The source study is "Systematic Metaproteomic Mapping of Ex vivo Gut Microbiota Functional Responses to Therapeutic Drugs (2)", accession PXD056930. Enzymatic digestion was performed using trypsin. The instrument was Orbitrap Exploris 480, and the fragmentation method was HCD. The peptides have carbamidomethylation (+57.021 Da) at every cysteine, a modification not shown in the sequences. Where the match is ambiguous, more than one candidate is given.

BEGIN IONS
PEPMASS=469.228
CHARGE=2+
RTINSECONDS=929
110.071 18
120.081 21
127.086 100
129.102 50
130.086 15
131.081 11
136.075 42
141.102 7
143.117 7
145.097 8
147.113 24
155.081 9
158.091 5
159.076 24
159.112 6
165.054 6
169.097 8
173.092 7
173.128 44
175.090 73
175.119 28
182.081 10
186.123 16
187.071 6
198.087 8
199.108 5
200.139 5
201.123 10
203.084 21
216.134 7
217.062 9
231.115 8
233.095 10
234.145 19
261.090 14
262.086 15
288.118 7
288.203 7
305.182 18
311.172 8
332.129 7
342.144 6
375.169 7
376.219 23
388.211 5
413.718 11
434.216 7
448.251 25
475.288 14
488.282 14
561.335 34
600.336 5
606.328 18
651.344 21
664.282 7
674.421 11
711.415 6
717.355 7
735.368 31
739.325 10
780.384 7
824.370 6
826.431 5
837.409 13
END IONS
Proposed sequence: AMEMVAASK [almost certain]
PTMs: none | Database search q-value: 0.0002 | Order not shown by the fragments: A1-M2
Fragment ions:
mz,ion
147.113,y1 +K
234.145,y2 +S
305.182,y3 +A
376.219,y4 +A
475.288,y5 +V
606.328,y6 +M
735.368,y7 +E
203.084,b2 +AM
332.129,b3 +E
129.102,y1-H2O
130.086,y1-NH3
216.134,y2-H2O
717.355,y7-H2O
175.090,a2
Apparently also in the isolation window: M[Oxidation]NIIATTR/2 at m/z 468.25, with y1 175.119, b2 262.086, b3 375.169, y4 448.251, y5 561.335, y6 674.421